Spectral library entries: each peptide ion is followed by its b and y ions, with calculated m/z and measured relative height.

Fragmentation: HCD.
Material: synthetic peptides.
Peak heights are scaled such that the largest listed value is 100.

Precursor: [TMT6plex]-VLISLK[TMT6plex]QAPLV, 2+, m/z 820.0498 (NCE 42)
231.170 17 y2+
328.223 13 y3+
329.239 100 b1+
399.260 3 y4+
442.323 94 b2+
555.407 48 b3+
556.894 54 b6++
620.923 81 b7++
642.439 81 b4+
655.934 3 y10++
656.442 44 b8++
704.968 5 b9++
755.523 17 b5+
761.510 5 b10++
997.661 3 y7+
1084.693 16 y8+
1112.781 7 b6+
1197.777 3 y9+
1240.839 4 b7+
1310.861 5 y10+
1311.876 3 b8+

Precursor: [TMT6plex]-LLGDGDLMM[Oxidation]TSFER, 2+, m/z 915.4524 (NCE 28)
175.119 39 y1+
304.162 5 y2+
343.254 72 b1+
451.230 5 y3+
456.338 48 b2+
513.360 11 b3+
538.262 9 y4+
628.387 100 b4+
639.310 8 y5+
685.408 6 b5+
800.435 70 b6+
913.519 13 b7+
1030.470 23 y8+
1044.560 8 b8+
1202.518 30 y10+
1374.566 9 y12+
1487.651 10 y13+

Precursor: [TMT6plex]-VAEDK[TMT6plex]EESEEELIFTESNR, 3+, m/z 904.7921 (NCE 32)
175.119 39 y1+
289.162 7 y2+
329.239 42 b1+
376.194 39 y3+
400.276 21 b2+
501.305 11 b5++
505.237 10 y4+
529.318 17 b3+
565.827 15 b6++
606.284 19 y5+
630.348 27 b7++
644.345 50 b4+
673.864 12 b8++
738.385 28 b9++
753.353 39 y6+
802.906 41 b10++
866.437 21 y7+
867.428 100 b11++
923.970 46 b12++
979.521 22 y8+
980.512 21 b13++
1035.016 21 y15++
1054.046 2 b14++
1092.529 5 y16++
1104.570 2 b15++
1108.563 15 y9+
1157.050 3 y17++
1192.569 13 y18++
1237.606 13 y10+
1259.688 1 b7+
1269.629 10 b18++
1366.649 6 y11+
1453.681 14 y12+
1475.763 1 b9+
1582.723 9 y13+
1604.806 1 b10+
1711.766 5 y14+
1733.848 2 b11+

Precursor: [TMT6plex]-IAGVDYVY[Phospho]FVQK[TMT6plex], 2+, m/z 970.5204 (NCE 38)
343.254 78 b1+
376.276 73 y1+
414.291 47 b2+
471.313 47 b3+
504.334 61 y2+
570.381 30 b4+
603.403 29 y3+
685.408 100 b5+
750.471 28 y4+
848.472 36 b6+
947.540 33 b7+
993.501 18 y5+
1092.569 9 y6+
1190.570 13 b8+
1255.633 21 y7+
1337.638 10 b9+
1370.660 8 y8+
1436.706 7 b10+
1469.728 2 y9+
1526.749 6 y10+
1564.765 4 b11+
1597.786 8 y11+

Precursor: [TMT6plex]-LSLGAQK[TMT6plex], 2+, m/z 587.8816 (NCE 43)
343.254 90 b1+
376.276 79 y1+
430.286 100 b2+
504.334 46 y2+
543.370 32 b3+
575.371 27 y3+
600.392 47 b4+
632.393 80 y4+
671.429 36 b5+
745.477 31 y5+
799.488 23 b6+
832.509 75 y6+

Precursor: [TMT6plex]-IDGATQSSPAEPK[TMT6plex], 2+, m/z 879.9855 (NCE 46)
343.254 33 b1+
376.276 33 y1+
429.250 2 y6++
458.281 75 b2+
473.328 100 y2+
515.303 35 b3+
586.340 31 b4+
602.371 4 y3+
673.408 2 y4+
687.387 15 b5+
770.461 6 y5+
815.446 12 b6+
857.493 2 y6+
902.478 6 b7+
944.525 2 y7+
989.510 3 b8+

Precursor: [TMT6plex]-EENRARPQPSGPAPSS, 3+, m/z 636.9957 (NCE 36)
193.082 11 y2+
290.135 100 y3+
488.255 16 b2+
493.272 5 b6++
711.366 11 y14++
726.381 16 b11++
774.908 11 b12++
810.426 47 b13++

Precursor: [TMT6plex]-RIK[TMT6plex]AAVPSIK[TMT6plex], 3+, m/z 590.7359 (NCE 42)
337.226 7 y4++
376.276 96 y1+
386.271 17 b1+
428.810 6 b3++
464.329 18 b4++
489.360 30 y2+
499.355 14 b2+
499.847 66 b5++
549.382 29 b6++
576.392 34 y3+
597.908 7 b7++
641.424 20 b8++
673.445 100 y4+
692.968 7 y9++
697.966 4 b9++
772.513 8 y5+
843.550 4 y6+
998.688 10 b5+
1097.756 8 b6+
1281.841 3 b8+

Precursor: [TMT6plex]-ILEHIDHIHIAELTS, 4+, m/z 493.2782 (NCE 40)
106.050 41 y1+
207.098 9 y2+
343.254 12 b1+
361.724 26 b4++
363.208 2 b7+++
418.266 4 b5++
446.589 34 b9+++
456.338 14 b2+
475.779 26 b6++
507.963 6 b11+++
544.309 100 b7++
550.977 4 b12+++
585.381 45 b3+
600.851 53 b8++
669.380 52 b9++
722.440 19 b4+
725.922 8 b10++
761.441 4 b11++
825.962 4 b12++
835.524 9 b5+
950.551 20 b6+
1087.610 7 b7+
1200.694 5 b8+

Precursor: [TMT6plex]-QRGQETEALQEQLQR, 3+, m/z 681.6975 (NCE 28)
175.119 58 y1+
257.669 10 b2++
286.179 6 b3++
303.178 16 y2+
350.209 6 b4++
358.229 7 b1+
414.730 30 b5++
416.262 16 y3+
465.254 16 b6++
514.330 3 b2+
529.775 100 b7++
544.320 43 y4+
565.294 97 b8++
571.351 7 b3+
621.836 58 b9++
673.363 48 y5+
685.865 57 b10++
699.410 3 b4+
750.386 46 b11++
801.421 68 y6+
814.416 30 b12++
828.453 7 b5+
843.432 3 y14++
870.958 6 b13++
914.505 41 y7+
929.500 3 b6+
934.987 14 b14++
985.543 45 y8+
1058.543 19 b7+
1114.585 19 y9+
1129.580 17 b8+
1215.633 23 y10+
1242.664 13 b9+
1344.675 7 y11+
1370.723 3 b10+
1472.734 3 y12+
1499.765 3 b11+
1529.755 6 y13+

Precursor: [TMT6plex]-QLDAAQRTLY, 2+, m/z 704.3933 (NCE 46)
182.081 6 y1+
295.165 2 y2+
358.229 44 b1+
471.313 16 b2+
506.790 2 b7++
552.314 6 y4+
586.340 100 b3+
657.377 57 b4+
680.373 2 y5+
728.414 30 b5+
751.410 4 y6+
822.447 34 y7+
856.473 10 b6+
937.474 3 y8+
1050.558 3 y9+

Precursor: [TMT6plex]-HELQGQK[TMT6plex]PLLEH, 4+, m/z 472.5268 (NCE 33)
156.077 84 y1+
184.118 5 b1++
248.639 31 b2++
285.119 22 y2+
304.674 12 y5++
305.182 22 b3++
367.229 58 b1+
369.211 23 b4++
397.722 13 b5++
398.203 14 y3+
426.917 2 y9+++
427.256 28 b7+++
459.607 3 b8+++
461.751 4 b6++
483.303 15 y6++
496.272 100 b2+
511.287 5 y4+
547.332 3 y7++
575.843 35 y8++
608.340 31 y5+
609.356 53 b3+
639.872 10 y9++
640.380 31 b7++
696.414 2 y10++
737.414 6 b4+
745.448 3 b9++
794.436 4 b5+
801.990 1 b10++

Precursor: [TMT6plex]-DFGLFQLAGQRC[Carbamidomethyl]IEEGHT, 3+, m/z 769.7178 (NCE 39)
257.124 28 y2+
314.146 9 y3+
345.197 66 b1+
492.266 17 b2+
549.287 63 b3+
662.371 100 b4+
731.904 17 b11++
809.440 43 b5+
811.919 14 b12++
868.461 5 b13++
932.982 32 b14++
937.498 40 b6+
997.504 34 b15++
1001.447 10 y8+
1026.015 27 b16++
1050.582 12 b7+
1121.619 8 b8+
1186.527 6 y10+
1257.564 7 y11+